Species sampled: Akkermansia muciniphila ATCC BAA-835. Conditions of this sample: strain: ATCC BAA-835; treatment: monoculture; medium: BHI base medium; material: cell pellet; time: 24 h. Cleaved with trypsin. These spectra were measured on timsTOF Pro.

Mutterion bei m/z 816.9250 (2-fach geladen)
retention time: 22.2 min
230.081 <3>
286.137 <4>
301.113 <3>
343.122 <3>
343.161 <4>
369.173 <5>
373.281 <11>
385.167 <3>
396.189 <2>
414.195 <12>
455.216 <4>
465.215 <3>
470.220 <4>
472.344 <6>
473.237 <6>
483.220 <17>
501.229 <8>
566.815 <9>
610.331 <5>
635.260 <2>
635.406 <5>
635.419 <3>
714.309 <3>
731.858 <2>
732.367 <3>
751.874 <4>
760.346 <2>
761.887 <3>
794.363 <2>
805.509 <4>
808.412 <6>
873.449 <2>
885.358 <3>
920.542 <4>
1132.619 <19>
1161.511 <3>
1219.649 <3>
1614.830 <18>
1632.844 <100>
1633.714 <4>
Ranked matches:
- LGDGASPDDGIYVLLK [99%]
PTMs: none
Precursor mass error: -3.2 ppm
Bond coverage: 10 of 15
Measured neutral mass: 1631.835 Da
Residues whose order the peaks leave open: L1-D3, P7-D8, L14-K16
Assigned peaks: prec = 1632.844 | y10 = 1132.619 | b6-H2O = 483.220 | b5 = 414.195 | y3 = 373.281 | y10^2+ = 566.815 | b6 = 501.229 | prec-NH3^2+ = 808.412 | y4 = 472.344 | a6 = 473.237 | y11^2+ = 610.331 | y15-NH3^2+ = 751.874 | b4 = 343.161 | y8 = 920.542 | b3 = 286.137 | y7 = 805.509 | b12 = 1161.511 | y11 = 1219.649 | y5 = 635.419 | b10 = 885.358 | internal GDGA = 301.113 | b5-H2O = 396.189